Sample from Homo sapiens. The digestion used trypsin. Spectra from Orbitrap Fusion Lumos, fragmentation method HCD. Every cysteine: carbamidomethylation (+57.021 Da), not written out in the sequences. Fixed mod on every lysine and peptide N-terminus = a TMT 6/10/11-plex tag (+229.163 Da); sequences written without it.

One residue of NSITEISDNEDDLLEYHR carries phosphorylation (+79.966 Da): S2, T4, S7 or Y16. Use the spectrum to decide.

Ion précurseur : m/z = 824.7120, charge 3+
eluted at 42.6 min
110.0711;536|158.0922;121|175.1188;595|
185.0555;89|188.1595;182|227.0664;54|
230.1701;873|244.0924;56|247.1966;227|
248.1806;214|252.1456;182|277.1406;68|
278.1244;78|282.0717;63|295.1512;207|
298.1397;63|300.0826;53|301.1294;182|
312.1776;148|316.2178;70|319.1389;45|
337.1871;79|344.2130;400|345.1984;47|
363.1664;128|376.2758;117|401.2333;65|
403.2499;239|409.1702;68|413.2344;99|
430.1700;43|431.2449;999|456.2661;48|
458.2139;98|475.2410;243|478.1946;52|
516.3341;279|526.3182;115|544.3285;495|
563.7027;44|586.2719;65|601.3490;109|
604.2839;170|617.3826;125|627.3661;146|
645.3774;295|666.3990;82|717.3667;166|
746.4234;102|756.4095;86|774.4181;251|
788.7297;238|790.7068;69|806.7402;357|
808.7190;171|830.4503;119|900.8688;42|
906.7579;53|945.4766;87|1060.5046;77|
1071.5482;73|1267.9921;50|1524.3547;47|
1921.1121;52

Answer: S7 (NSITEIS[+79.9663]DNEDDLLEYHR). The evidence from b4 at 645.3774 and b5 at 774.4181 fits S7 and not T4. Evidence: b2 at 431.2449, b3 at 544.3285 and b4 at 645.3774. Fits S7. Does not fit S2. Localization to S7 is in line with y3 at 475.2410, y4 at 604.2839 and y5 at 717.3667; localization to Y16 is not.

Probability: 99%
Marked peaks:
ion	m/z
immonium H	110.0711
y1-17	158.0922
y1	175.1188
cleaved tag	230.1701
NE internal	244.0924
y2-17	295.1512
YH internal	301.1294
y2	312.1776
a1	316.2178
b1	344.2130
a2	403.2499
b2-18	413.2344
EYH internal	430.1700
b2	431.2449
y3-17	458.2139
y3	475.2410
a3	516.3341
b3-18	526.3182
b3	544.3285
y4-18	586.2719
y4	604.2839
a4	617.3826
b4-18	627.3661
b4	645.3774
y5	717.3667
a5	746.4234
b5-18	756.4095
b5	774.4181
y6	830.4503
y7	945.4766
y8	1060.5046
b8-98	1071.5482